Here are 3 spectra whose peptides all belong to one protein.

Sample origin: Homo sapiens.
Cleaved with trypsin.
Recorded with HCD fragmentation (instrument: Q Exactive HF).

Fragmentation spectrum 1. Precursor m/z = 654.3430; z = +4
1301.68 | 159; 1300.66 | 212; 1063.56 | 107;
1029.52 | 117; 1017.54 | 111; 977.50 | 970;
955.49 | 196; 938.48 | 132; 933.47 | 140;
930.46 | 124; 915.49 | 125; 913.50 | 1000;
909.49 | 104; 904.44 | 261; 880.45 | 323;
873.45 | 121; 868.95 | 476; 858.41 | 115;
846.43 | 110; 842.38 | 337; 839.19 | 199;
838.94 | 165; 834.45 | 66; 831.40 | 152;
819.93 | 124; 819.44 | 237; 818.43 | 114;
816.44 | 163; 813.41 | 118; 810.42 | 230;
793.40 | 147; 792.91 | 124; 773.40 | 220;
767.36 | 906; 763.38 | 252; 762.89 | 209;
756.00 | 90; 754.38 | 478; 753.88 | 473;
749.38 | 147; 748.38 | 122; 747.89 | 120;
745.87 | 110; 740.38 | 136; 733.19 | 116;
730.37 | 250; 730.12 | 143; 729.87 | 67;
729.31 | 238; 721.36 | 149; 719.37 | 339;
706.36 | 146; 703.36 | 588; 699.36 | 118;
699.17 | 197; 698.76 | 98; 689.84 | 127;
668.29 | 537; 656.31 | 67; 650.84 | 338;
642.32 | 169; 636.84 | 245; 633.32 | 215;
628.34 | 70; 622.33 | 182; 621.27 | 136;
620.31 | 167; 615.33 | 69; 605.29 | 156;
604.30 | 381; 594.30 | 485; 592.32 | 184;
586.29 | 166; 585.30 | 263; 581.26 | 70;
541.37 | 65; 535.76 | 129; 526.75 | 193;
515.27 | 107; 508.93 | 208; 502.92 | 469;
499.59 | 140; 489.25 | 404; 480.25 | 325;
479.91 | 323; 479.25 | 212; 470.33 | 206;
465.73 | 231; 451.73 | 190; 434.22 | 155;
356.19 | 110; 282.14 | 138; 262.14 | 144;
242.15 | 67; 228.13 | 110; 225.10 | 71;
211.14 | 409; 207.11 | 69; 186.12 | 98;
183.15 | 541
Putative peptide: AGLNVHNSHVTGLHSLPIVSM(ox)TADK [near certain, 99%]
Explained peaks: 913.50: y9-CH4SO, 977.50: y9, 767.36: y7, 703.36: y7-CH4SO, 183.15: internal LP-CO, 668.29: y6, 594.30: b12++, 754.38: b15-NH3++, 753.88: b15-H2O++, 211.14: internal LP, 489.25: y9++, 604.30: y6-CH4SO, 719.37: b14++, 650.84: b13++, 480.25: y9-H2O++, 479.91: b14+++, 880.45: y8, 585.30: b12-H2O++, 763.38: b15++ 13C, 819.44: b16++, 465.73: b9++, 810.42: b16-H2O++, 1300.66: b13, 762.89: b15++, 508.93: b15+++, 592.32: b6, 642.32: b13-NH3++, 434.22: y4, 793.40: b8, 706.36: b7, 262.14: y2, 915.49: b18-H2O++, 930.46: b9, 1029.52: b10, 1017.54: b20++, 356.19: b4, 228.13: internal LN, 515.27: b10++, 225.10: internal SH, 581.26: y5, 242.15: b3, 834.45: y16-NH3++

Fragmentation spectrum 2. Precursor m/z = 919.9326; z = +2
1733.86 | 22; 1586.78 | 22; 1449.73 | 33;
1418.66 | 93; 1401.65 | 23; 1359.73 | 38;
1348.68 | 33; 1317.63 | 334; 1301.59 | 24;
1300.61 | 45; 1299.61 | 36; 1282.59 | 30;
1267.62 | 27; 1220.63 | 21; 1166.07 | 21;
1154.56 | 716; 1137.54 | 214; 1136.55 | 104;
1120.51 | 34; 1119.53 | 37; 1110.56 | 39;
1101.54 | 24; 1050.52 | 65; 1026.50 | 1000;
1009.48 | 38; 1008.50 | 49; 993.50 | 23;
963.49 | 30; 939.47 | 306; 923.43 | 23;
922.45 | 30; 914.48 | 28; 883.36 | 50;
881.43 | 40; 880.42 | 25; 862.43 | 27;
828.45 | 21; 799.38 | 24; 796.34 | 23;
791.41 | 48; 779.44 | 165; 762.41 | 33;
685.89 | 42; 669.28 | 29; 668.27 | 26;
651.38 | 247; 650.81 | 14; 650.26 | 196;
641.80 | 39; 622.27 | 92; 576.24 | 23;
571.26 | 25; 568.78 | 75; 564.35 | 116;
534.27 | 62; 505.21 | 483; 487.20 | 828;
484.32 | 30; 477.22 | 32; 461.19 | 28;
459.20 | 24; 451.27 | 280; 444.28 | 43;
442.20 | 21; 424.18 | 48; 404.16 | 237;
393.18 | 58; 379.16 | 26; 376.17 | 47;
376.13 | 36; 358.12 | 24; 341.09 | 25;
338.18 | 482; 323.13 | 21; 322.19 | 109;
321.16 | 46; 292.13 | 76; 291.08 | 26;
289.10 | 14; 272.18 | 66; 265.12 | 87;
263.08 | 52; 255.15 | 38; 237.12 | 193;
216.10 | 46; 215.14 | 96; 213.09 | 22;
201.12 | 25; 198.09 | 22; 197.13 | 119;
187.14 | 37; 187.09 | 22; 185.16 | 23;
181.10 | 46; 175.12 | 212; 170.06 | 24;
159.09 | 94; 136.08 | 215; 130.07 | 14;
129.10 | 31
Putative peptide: C(cam)FLTYQSC(cam)QSLIYR [near certain, 99%]
Explained peaks: 1026.50: y8, 1154.56: y9, 338.18: y2, 1317.63: y10, 939.47: y7, 451.27: y3, 651.38: y5, 136.08: immonium Y, 1137.54: y9-NH3, 175.12: y1, 237.12: internal TY-CO, 779.44: y6, 197.13: internal LT-H2O, 564.35: y4, 1136.55: y9-H2O, 215.14: internal LT, 1418.66: y11, 265.12: internal TY, 292.13: internal YQ, 568.78: y9-H2O++, 393.18: internal TYQ, 883.36: b7-NH3, 1008.50: y8-H2O, 321.16: y2-NH3, 216.10: internal QS, 1300.61: y10-H2O 13C, 1009.48: y8-NH3, 187.14: internal LT-CO, 376.13: internal QSC(cam), 1299.61: y10-H2O, 762.41: y6-NH3, 922.45: y7-NH3, 379.16: internal YQS, 201.12: internal SL, 358.12: internal QSC(cam)-H2O, 1401.65: y11-NH3, 796.34: b6-NH3, 198.09: internal QS-H2O, 650.81: y10-NH3++, 289.10: internal C(cam)Q

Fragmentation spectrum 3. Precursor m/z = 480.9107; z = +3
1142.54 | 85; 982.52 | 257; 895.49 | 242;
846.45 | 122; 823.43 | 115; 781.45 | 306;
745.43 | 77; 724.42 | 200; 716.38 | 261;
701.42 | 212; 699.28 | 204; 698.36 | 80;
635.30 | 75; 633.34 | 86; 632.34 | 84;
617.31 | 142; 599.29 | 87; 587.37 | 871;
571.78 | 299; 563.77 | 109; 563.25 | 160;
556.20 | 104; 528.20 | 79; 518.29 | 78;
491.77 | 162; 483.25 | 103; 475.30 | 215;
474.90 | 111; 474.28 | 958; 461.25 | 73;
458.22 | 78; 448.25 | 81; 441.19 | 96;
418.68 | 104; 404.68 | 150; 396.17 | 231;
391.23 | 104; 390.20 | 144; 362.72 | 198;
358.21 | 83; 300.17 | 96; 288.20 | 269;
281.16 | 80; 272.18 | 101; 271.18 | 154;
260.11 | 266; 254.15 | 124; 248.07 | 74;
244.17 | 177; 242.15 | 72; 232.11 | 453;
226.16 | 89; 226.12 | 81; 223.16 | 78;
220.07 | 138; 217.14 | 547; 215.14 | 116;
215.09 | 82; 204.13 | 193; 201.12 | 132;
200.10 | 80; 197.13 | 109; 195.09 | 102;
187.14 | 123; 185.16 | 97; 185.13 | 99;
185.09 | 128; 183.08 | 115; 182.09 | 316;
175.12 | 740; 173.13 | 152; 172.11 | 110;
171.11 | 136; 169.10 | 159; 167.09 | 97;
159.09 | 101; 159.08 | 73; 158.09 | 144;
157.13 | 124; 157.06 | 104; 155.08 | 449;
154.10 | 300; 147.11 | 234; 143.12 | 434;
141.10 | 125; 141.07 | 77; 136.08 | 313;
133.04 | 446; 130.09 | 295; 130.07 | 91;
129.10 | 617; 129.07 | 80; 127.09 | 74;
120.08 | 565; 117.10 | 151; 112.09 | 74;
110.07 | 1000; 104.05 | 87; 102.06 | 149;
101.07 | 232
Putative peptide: QAVC(cam)SNGHIWLR [near certain, 99%]
Explained peaks: 110.07: immonium H, 474.28: y3, 587.37: y4, 175.12: y1, 133.04: immonium C(cam), 182.09: b2-H2O, 781.45: y6, 571.78: y9++, 288.20: y2, 982.52: y8, 895.49: y7, 101.07: a1, 699.28: b7-H2O, 724.42: y5, 362.72: y5++, 491.77: y8++, 271.18: a3, 158.09: y1-NH3, 183.08: b2-NH3, 474.90: precursor-H2O+++, 172.11: a2, 418.68: b8-H2O++, 391.23: y6++, 483.25: y8-NH3++, 159.09: immonium W, 441.19: b4-H2O, 448.25: y7++, 281.16: b3-H2O, 200.10: b2, 112.09: immonium R-NH3

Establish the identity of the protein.
General transcription factor 3C polypeptide 4 (GTF3C4, Q9UKN8).

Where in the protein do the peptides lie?
AGLNVHNSHVTGLHSLPIVSMTADK (409-433), QAVCSNGHIWLR (761-772), CFLTYQSCQSLIYR (773-786).

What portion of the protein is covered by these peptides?
The peptides include 51 of the 822 residues of the protein (6%).